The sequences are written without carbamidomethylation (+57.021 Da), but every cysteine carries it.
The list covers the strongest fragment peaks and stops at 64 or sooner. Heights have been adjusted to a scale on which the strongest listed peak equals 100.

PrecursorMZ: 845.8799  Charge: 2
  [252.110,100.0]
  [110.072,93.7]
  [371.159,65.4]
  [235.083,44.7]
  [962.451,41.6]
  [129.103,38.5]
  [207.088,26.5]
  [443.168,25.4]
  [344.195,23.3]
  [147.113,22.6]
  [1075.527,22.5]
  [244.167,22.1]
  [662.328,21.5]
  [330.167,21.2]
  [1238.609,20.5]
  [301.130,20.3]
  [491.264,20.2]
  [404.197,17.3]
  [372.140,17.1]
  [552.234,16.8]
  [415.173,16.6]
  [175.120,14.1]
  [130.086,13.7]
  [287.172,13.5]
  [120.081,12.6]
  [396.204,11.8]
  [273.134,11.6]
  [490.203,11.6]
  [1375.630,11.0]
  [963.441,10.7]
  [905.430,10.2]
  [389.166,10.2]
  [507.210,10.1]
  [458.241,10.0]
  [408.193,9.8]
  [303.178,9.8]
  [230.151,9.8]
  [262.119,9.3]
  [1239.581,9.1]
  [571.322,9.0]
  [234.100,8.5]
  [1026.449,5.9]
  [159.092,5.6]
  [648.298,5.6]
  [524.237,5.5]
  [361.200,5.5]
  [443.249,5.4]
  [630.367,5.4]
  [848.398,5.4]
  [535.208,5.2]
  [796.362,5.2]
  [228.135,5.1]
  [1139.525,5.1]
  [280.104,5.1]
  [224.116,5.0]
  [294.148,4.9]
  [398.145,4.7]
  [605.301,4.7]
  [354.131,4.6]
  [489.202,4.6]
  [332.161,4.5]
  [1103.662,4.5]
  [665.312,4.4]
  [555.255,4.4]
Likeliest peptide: HNHYLGGWGNFGGM(ox)K (almost certain)
Elemental formula: C76H103N23O20S | Calculated mass: 1689.7470 Da | Precursor error: -1.1 ppm | Explained intensity: 71% | Bond coverage: 8 of 14 | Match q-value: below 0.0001 | Species: Neurospora crassa | Observed mass: 1689.745 Da | Residues the ladder does not order: H1-N2, G6-N10
Matched peaks:
  [252.110,100.0] = b2
  [110.072,93.7] = imm H
  [371.159,65.4] = b3-H2O
  [235.083,44.7] = b2-NH3
  [962.451,41.6] = y10-CH4SO
  [129.103,38.5] = y1-H2O
  [207.088,26.5] = ?
  [443.168,25.4] = ?
  [344.195,23.3] = y4-CH4SO
  [147.113,22.6] = y1
  [1075.527,22.5] = y11-CH4SO
  [244.167,22.1] = ?
  [662.328,21.5] = y7-CH4SO
  [330.167,21.2] = ?
  [1238.609,20.5] = ?
  [301.130,20.3] = HY internal
  [491.264,20.2] = y5-CH4SO
  [404.197,17.3] = ?
  [372.140,17.1] = b3-NH3
  [552.234,16.8] = b4
  [415.173,16.6] = NHY internal
  [175.120,14.1] = ?
  [130.086,13.7] = y1-NH3
  [287.172,13.5] = y3-CH4SO
  [120.081,12.6] = imm F
  [396.204,11.8] = ?
  [273.134,11.6] = HY-CO internal
  [490.203,11.6] = ?
  [1375.630,11.0] = ?
  [963.441,10.7] = ?
  [905.430,10.2] = y9-CH4SO
  [389.166,10.2] = b3
  [507.210,10.1] = ?
  [458.241,10.0] = ?
  [408.193,9.8] = y4
  [303.178,9.8] = ?
  [230.151,9.8] = y2-CH4SO
  [262.119,9.3] = NF internal
  [1239.581,9.1] = ?
  [571.322,9.0] = ?
  [234.100,8.5] = b2-H2O
  [1026.449,5.9] = y10
  [159.092,5.6] = imm W
  [648.298,5.6] = b5-NH3
  [524.237,5.5] = a4
  [361.200,5.5] = ?
  [443.249,5.4] = ?
  [630.367,5.4] = ?
  [848.398,5.4] = ?
  [535.208,5.2] = b4-NH3
  [796.362,5.2] = ?
  [228.135,5.1] = LGG internal
  [1139.525,5.1] = y11
  [280.104,5.1] = ?
  [224.116,5.0] = a2
  [294.148,4.9] = y2
  [398.145,4.7] = ?
  [605.301,4.7] = y6-CH4SO
  [354.131,4.6] = ?
  [489.202,4.6] = ?
  [332.161,4.5] = ?
  [1103.662,4.5] = ?
  [665.312,4.4] = b5
  [555.255,4.4] = y5

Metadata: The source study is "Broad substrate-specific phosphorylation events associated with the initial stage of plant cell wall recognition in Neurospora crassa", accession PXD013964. Sample species: Neurospora crassa. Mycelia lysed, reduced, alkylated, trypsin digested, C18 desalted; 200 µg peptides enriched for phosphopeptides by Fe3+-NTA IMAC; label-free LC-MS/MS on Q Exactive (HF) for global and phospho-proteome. The sample: strain: FGSC 2489; genotype: wild type; medium: Vogel's salts, pre-grown on 2% sucrose; treatment: D-xylose; dose: 2 mM; time: 2 minute. Digest: trypsin.